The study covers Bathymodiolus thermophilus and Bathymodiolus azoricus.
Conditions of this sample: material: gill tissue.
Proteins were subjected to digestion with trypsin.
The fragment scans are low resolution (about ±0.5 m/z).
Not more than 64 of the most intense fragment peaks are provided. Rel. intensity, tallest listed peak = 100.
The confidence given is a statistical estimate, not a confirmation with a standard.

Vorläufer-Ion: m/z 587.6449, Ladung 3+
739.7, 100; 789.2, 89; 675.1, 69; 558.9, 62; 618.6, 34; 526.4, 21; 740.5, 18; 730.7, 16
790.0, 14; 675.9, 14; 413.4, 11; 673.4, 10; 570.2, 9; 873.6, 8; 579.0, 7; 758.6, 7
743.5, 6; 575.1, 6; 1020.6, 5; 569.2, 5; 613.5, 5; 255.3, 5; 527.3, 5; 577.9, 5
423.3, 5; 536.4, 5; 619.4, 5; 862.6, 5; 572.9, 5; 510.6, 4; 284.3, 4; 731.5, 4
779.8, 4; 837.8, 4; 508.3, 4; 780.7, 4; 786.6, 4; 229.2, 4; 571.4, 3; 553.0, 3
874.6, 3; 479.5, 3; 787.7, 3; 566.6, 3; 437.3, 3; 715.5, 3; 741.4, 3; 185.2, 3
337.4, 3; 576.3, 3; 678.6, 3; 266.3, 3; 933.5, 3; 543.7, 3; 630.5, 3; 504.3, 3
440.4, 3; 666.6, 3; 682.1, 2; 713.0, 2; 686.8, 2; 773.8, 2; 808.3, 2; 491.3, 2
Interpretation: SPVEISQFSLHLFEK
Chance of being right: 0.99
Calculated monoisotopic mass: 1759.9145 Da
Share of listed intensity explained: 71%
Backbone bonds with an ion: 13 of 14
Observed mass: 1759.913 Da
Peak labels: y12++ at 739.7; y13++ at 789.2; y11++ at 675.1; y14+++ at 558.9; y10++ at 618.6; b5 at 526.4; y12-H2O++ at 730.7; b4 at 413.4; y5 at 673.4; y7 at 873.6; b13++ at 743.5; y9++ at 575.1; y8 at 1020.6; b5 13C at 527.3; y3 at 423.3; y4 at 536.4; b3 at 284.3; y14++ at 837.8; y6 at 786.6; y7 13C at 874.6; b2 at 185.2